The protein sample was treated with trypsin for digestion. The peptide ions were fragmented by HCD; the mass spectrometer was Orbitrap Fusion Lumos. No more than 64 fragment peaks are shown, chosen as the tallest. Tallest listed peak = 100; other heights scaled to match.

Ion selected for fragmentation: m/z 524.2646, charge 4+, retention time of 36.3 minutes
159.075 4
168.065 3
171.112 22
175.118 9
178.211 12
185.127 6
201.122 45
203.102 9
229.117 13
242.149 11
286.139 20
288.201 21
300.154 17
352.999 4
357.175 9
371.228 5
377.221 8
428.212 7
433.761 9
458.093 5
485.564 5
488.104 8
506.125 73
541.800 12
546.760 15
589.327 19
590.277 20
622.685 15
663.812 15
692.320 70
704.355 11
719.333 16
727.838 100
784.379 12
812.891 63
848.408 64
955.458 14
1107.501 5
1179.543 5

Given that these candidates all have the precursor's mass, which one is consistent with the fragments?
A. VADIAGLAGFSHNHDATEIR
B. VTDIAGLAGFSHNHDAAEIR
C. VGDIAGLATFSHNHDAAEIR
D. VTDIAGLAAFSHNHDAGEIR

A. Matching b and y ions: 17 for A, 3 for B, 2 for C and 3 for D.

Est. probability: 0.99
Labelled peaks:
- 171.112: b2
- 175.118: y1
- 185.127: IA internal
- 201.122: DI-CO internal
- 229.117: DI internal
- 242.149: IAG internal
- 286.139: b3
- 288.201: y2
- 300.154: ADI internal
- 357.175: DIAG internal
- 485.564: y13+++
- 546.760: y9++
- 589.327: y5
- 590.277: y10++
- 663.812: y11++
- 692.320: y12++
- 704.355: y6
- 727.838: y13++
- 784.379: y14++
- 812.891: y15++
- 848.408: y16++
- 955.458: y8
- 1179.543: y10